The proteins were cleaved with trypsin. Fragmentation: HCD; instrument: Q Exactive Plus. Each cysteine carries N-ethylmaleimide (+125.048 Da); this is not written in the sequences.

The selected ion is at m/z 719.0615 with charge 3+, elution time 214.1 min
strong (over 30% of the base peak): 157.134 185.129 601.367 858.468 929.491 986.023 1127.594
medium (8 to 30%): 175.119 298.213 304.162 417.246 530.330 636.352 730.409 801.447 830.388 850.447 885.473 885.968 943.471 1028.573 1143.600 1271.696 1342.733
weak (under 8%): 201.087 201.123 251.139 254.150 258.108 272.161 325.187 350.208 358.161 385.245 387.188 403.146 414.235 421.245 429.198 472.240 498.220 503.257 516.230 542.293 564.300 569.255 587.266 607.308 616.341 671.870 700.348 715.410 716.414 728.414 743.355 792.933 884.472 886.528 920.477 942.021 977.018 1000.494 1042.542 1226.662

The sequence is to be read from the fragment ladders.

Taking the precursor at m/z 719.0615 with its charge of 3+, we get a neutral mass of 2154.163 Da.

We read the y series from the C-terminus, starting from water plus a proton (19.018):
y1 175.119: +156.101 = R
y2 304.162: +129.043 = E
y3 417.246: +113.084 = L/I
y4 530.330: +113.084 = L/I
y5 601.367: +71.037 = A
y6 730.409: +129.042 = E
y7 801.447: +71.038 = A
y8 858.468: +57.021 = G
y10 1028.573: +170.105 = possibly A + V, or G + L/I (order not shown)
y11 1143.600: +115.027 = D
y12 1271.696: +128.096 = K
y13 1342.733: +71.037 = A
Subtract the last y ion from the whole peptide (MH+): 812.44 = a gap (residues unknown)

b series, read from the N-terminus, beginning at a proton (1.007):
b2 185.129: +184.122 = possibly A + L/I (order not shown)
b3 298.213: +113.084 = L/I
b4 385.245: +87.032 = S
b 700.348: +315.103 = possibly C(+125.05) + S, or E + W (order not shown)
b 884.472: +184.124 = possibly A + L/I (order not shown)
b 1127.594: +243.122 = possibly D + K, or R + S (order not shown)
b 1226.662: +99.068 = V

Given the precursor mass, the b ion at 700.348 and the y ion at 1342.733 break bonds that are 113.10 apart: L/I
Given the precursor mass, the b ion at 1226.662 and the y ion at 858.468 break bonds that are 71.05 apart: A

Combined: {184.122}LS{315.103}LAKDVAGAEALLER. These steps give only the mass of each gap. L = Leu or Ile.

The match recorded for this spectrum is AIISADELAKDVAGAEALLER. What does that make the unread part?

AI weighs 184.121, for the gap of 184.122.
ADE weighs 315.107, for the gap of 315.103.
Whole peptide: calculated 2154.153 Da, measured 2154.163.

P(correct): 99%
Peaks accounted for: 175.12 [y1]; 304.16 [y2]; 417.25 [y3]; 530.33 [y4]; 601.37 [y5]; 730.41 [y6]; 801.45 [y7]; 858.47 [y8]; 1028.57 [y10]; 1143.60 [y11]; 1271.70 [y12]; 636.35 [y12++]; 1342.73 [y13]; 671.87 [y13++]; 728.41 [y14++]; 792.93 [y15++]; 850.45 [y16++]; 885.97 [y17++]; 986.02 [y19++]; 185.13 [b2]; 298.21 [b3]; 385.25 [b4]; 700.35 [b7]; 884.47 [b9]; 1127.59 [b11]; 564.30 [b11++]; 1226.66 [b12]; 920.48 [y18-H2O++]; 977.02 [y19-H2O++]; 157.13 [a2]; 201.09 [internal AE]; 201.12 [internal IS]; 254.15 [internal ISA-H2O]; 258.11 [internal GAE]; 272.16 [internal ISA]; 358.16 [internal DEL]; 387.19 [internal ISAD]; 403.15 [internal SADE]; 414.24 [internal AKDV]; 429.20 [internal ADEL]